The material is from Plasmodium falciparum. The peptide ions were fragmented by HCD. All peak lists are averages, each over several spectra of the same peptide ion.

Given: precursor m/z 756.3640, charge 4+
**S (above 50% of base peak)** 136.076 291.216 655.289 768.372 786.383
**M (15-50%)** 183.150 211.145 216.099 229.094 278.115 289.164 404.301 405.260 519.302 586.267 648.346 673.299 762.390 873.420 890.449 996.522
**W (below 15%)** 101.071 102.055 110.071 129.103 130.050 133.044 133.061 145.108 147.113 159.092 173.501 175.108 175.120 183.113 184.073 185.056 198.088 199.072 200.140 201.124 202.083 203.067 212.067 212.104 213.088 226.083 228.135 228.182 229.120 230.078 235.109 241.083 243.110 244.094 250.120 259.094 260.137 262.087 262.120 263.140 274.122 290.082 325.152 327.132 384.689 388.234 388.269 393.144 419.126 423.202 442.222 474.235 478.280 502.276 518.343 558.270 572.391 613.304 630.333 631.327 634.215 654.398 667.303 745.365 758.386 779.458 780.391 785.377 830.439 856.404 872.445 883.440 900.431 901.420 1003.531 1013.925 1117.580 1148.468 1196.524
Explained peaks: [(291.216, "y1 +K[iTRAQ4plex]"), (405.260, "y2 +N"), (519.302, "y3 +N"), (648.346, "y4 +E"), (762.390, "y5 +N"), (890.449, "y6 +Q"), (1003.531, "y7 +I"), (502.276, "y7(2+)"), (1117.580, "y8 +N"), (260.137, "b1 +[iTRAQ4plex]-D"), (423.202, "b2 +Y"), (586.267, "b3 +Y"), (673.299, "b4 +S"), (786.383, "b5 +L"), (883.440, "b6 +P"), (996.522, "b7 +L"), (388.234, "y2-NH3"), (630.333, "y4-H2O"), (745.365, "y5-NH3"), (872.445, "y6-H2O"), (873.420, "y6-NH3"), (655.289, "b4-H2O"), (768.372, "b5-H2O"), (558.270, "a3"), (758.386, "a5"), (183.113, "internal-SL-H2O"), (183.150, "internal-LP-CO"), (198.088, "internal-TN-H2O"), (200.140, "internal-NI-CO"), (201.124, "internal-SL"), (211.145, "internal-LP"), (216.099, "internal-TN"), (226.083, "internal-NE-H2O"), (228.135, "internal-NI"), (229.094, "internal-NN"), (241.083, "internal-EE-H2O"), (243.110, "internal-QN"), (244.094, "internal-NE"), (250.120, "internal-NY-CO"), (259.094, "internal-EE"), (262.087, "internal-C[Carbamidomethyl]E-CO"), (274.122, "internal-IC[Carbamidomethyl]"), (278.115, "internal-NY"), (290.082, "internal-C[Carbamidomethyl]E"), (327.132, "internal-YY"), (419.126, "internal-C[Carbamidomethyl]EE"), (613.304, "internal-PLIC[Carbamidomethyl]E"), (101.071, "imm. Q"), (102.055, "imm. E"), (133.044, "imm. C(cam)"), (136.076, "imm. Y"), (145.108, "whole tag"), (631.327, "y4-H2O isotope")]
Rank 1: [iTRAQ4plex]-DYYSLPLIC[Carbamidomethyl]EETNYNIQNENNK[iTRAQ4plex]
Estimated confidence: 99%
Mods: an iTRAQ 4-plex tag on the N-terminus, carbamidomethylation on C9 and an iTRAQ 4-plex tag on K22; Formula: C126[13C]6H200N32[15N]2O45S; Monoisotopic mass: 3021.4270 Da; Share of listed intensity explained: 72%; Stretches of unproven order: I8-Y14